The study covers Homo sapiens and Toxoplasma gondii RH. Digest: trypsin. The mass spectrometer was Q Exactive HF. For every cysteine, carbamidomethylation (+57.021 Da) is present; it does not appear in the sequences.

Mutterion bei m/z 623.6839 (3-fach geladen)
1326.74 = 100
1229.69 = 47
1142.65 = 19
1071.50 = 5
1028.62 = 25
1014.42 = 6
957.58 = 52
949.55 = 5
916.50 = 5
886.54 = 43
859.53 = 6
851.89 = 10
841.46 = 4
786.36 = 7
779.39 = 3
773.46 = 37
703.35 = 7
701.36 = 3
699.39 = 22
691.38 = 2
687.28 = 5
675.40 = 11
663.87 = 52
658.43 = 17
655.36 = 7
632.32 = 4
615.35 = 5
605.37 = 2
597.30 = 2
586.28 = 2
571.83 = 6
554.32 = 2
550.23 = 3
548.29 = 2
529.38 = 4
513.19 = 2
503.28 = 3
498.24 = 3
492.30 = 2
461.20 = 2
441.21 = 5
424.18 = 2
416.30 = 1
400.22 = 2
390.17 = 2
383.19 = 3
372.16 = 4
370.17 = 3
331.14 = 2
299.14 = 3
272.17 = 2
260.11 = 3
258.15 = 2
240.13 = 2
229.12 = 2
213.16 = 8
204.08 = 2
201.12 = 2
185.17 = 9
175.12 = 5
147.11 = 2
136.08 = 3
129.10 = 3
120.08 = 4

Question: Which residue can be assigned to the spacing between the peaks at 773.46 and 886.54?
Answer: Observed difference: 113.08. Matching residue: leucine or isoleucine (L/I). Residue mass: 113.08.

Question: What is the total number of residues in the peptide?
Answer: The peptide is 17 residues long.

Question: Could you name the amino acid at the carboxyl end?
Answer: R = arginine.

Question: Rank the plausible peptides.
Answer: VLVCAPSNAAIDEILKR 99%

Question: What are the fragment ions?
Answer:
- 175.12: y1
- 185.17: a2
- 201.12: int(ID-CO)
- 213.16: b2
- 229.12: int(ID)
- 260.11: int(VC)
- 299.14: int(PSN)
- 331.14: int(VCA)
- 370.17: int(APSN)
- 416.30: y3
- 441.21: int(PSNAA)
- 529.38: y4
- 571.83: y10^2
- 615.35: y11^2
- 655.36: y12-NH3^2
- 658.43: y5
- 663.87: y12^2
- 699.39: y13^2
- 773.46: y6
- 886.54: y7
- 957.58: y8
- 1028.62: y9
- 1142.65: y10
- 1229.69: y11
- 1326.74: y12

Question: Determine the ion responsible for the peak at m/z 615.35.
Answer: m/z 615.35 is identified as y11^2, representing the last 11 residues (SNAAIDEILKR), charge 2+.